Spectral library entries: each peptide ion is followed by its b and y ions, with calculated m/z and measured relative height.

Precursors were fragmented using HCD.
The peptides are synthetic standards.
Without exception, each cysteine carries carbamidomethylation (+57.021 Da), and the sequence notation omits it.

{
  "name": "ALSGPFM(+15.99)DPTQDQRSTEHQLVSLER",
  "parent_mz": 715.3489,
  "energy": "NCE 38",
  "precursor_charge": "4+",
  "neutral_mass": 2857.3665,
  "masses": [716.430,1012.511,175.119,791.918,603.346,504.278,185.128,844.489,1070.025,675.343,981.548,913.461,963.985,417.246,849.432,491.277,272.160,304.162,1298.670,1110.590,1143.543],
  "heights": [100.0,81.0,45.0,42.0,39.0,34.0,26.0,21.0,13.0,11.0,10.0,9.0,9.0,7.0,7.0,6.0,4.0,4.0,4.0,3.0,3.0],
  "ann": ["y6","y17^2","y1","y13^2","y5","y4","b2","y7","y18^2","y17^3","y8","y15^2","y16^2","y3","y14^2","y8^2","b3","y2","y11","y9","y19^2"]
}

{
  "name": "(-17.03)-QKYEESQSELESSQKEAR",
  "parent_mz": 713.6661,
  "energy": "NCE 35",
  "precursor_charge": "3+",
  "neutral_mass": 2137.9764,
  "masses": [805.416,934.459,240.134,403.198,246.156,375.199,1047.543,718.384,1263.618,503.294,175.119,632.312,739.858,804.379,631.352,524.275,532.240,661.283,1176.585,868.900,950.432,467.733,696.342,1092.448,748.315,876.373,359.696,588.796],
  "heights": [100.0,72.0,71.0,50.0,42.0,40.0,39.0,36.0,32.0,28.0,25.0,25.0,21.0,18.0,17.0,15.0,15.0,14.0,14.0,11.0,11.0,10.0,10.0,10.0,9.0,6.0,5.0,5.0],
  "ann": ["y7","y8","b2","b3","y2","y3","y9","y6","y11","y4","y1","y11^2","y13^2","y14^2","y5","y9^2","b4","b5","y10","y15^2","y16^2","y8^2","y12^2","b9","b6","b7","y6^2","y10^2"]
}

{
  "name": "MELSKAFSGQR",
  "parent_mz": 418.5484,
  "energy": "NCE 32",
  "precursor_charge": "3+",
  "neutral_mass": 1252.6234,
  "masses": [665.337,594.299,447.231,880.464,397.219,440.735,261.090,360.199,793.432,175.119,497.277,561.799,303.178,297.653,660.339],
  "heights": [100.0,64.0,47.0,21.0,20.0,20.0,17.0,16.0,14.0,12.0,11.0,9.0,2.0,1.0,1.0],
  "ann": ["y6","y5","y4","y8","y7^2","y8^2","b2","y3","y7","y1","y9^2","y10^2","y2","y5^2","b6"]
}

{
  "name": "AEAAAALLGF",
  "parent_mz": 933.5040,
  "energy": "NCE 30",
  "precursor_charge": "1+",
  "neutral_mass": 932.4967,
  "masses": [598.320,485.235,711.404,414.198,768.425,343.161,272.124,520.313,336.192,449.276,591.350,201.087,733.424],
  "heights": [100.0,53.0,46.0,18.0,16.0,8.0,7.0,6.0,4.0,3.0,3.0,2.0,2.0],
  "ann": ["b7","b6","b8","b5","b9","b4","b3","y5","y3","y4","y6","b2","y8"]
}

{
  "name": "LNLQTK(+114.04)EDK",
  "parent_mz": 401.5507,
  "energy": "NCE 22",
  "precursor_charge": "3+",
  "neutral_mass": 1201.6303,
  "masses": [488.259,545.280,228.134,734.368,862.427,391.182,262.140,367.688,633.320,147.113,431.717,341.218,317.164,570.325],
  "heights": [100.0,96.0,80.0,72.0,42.0,33.0,29.0,28.0,23.0,19.0,18.0,16.0,10.0,5.0],
  "ann": ["y7^2","y8^2","b2","y5","y6","y3","y2","y5^2","y4","y1","y6^2","b3","y4^2","b5"]
}

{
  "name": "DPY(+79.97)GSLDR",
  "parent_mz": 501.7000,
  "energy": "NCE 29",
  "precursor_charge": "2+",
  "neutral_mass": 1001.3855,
  "masses": [444.187,547.283,790.313,175.119,290.146,403.230,490.262,213.087,713.254,513.138,828.281,600.170,887.366],
  "heights": [100.0,44.0,36.0,17.0,16.0,14.0,12.0,9.0,4.0,3.0,3.0,2.0,2.0],
  "ann": ["y7^2","y5","y6","y1","y2","y3","y4","b2","b6","b4","b7","b5","y7"]
}

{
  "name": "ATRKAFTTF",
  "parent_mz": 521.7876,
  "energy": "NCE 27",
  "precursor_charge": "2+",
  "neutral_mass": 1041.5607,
  "masses": [439.248,267.134,776.441,675.394,166.086,388.724,528.325,877.489,329.193,457.288,368.182,173.092,515.250,714.382,486.269,338.200,435.745,870.483],
  "heights": [100.0,81.0,62.0,58.0,37.0,34.0,22.0,15.0,9.0,9.0,8.0,7.0,6.0,6.0,5.0,4.0,3.0,3.0],
  "ann": ["b8^2","y2","b7","b6","y1","b7^2","b5","b8","b3","b4","y3","b2","y4","y6","y8^2","b6^2","y7^2","y7"]
}

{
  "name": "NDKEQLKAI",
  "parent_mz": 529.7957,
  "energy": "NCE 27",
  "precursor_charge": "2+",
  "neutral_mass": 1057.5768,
  "masses": [464.248,728.357,203.139,415.261,856.452,132.102,331.234,472.774,701.419,615.273,829.514,230.077,444.318],
  "heights": [100.0,78.0,47.0,38.0,34.0,31.0,25.0,21.0,21.0,20.0,19.0,13.0,11.0],
  "ann": ["b8^2","b6","y2","y7^2","b7","y1","y3","y8^2","y6","b5","y7","b2","y4"]
}

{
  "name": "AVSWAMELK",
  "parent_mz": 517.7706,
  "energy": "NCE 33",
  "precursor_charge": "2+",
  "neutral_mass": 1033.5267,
  "masses": [864.428,591.317,171.113,777.396,520.280,260.197,389.239,147.113,258.145,963.497],
  "heights": [100.0,64.0,41.0,24.0,23.0,21.0,11.0,9.0,6.0,2.0],
  "ann": ["y7","y5","b2","y6","y4","y2","y3","y1","b3","y8"]
}

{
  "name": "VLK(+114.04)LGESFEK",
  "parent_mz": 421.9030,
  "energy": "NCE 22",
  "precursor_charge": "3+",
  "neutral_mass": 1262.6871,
  "masses": [526.275,696.320,582.817,510.256,213.160,809.404,455.298,639.298,228.152,423.224,147.113,255.632,284.694,405.206,276.155,568.382,313.205,377.727,625.403,754.446,348.664,421.243],
  "heights": [100.0,68.0,52.0,42.0,26.0,23.0,20.0,18.0,10.0,9.0,7.0,7.0,6.0,6.0,5.0,5.0,3.0,3.0,3.0,3.0,2.0,2.0],
  "ann": ["y8^2","y6","y9^2","y4","b2","y7","b3","y5","b3^2","y3","y1","y4^2","b4^2","y7^2","y2","b4","b5^2","b6^2","b5","b6","y6^2","b7^2"]
}

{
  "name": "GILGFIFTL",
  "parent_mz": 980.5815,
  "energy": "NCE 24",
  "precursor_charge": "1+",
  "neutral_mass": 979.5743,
  "masses": [601.371,488.287,849.487,748.439,810.476,493.302,380.218,640.370,697.392,233.150,341.218],
  "heights": [100.0,83.0,71.0,67.0,26.0,15.0,10.0,8.0,8.0,5.0,5.0],
  "ann": ["b6","b5","b8","b7","y7","y4","y3","y5","y6","y2","b4"]
}

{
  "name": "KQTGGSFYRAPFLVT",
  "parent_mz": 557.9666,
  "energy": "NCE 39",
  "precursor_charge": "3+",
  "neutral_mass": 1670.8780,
  "masses": [120.066,670.841,548.780,219.134,257.161,513.262,597.307,1096.553,358.208,727.383,1340.675,657.846,472.251,1025.516,559.283,869.415,415.230,706.352,1314.684,1453.759],
  "heights": [100.0,43.9,35.7,28.6,23.5,16.3,14.3,12.2,11.2,10.2,8.2,7.1,4.1,4.1,3.1,3.1,2.0,2.0,2.0,2.0],
  "ann": ["y1","b12^2","b10^2","y2","b2","b9^2","b11^2","b10","b3","b13^2","b12","y12^2","b5","b9","b6","b8","b4","b7","y12","b13"]
}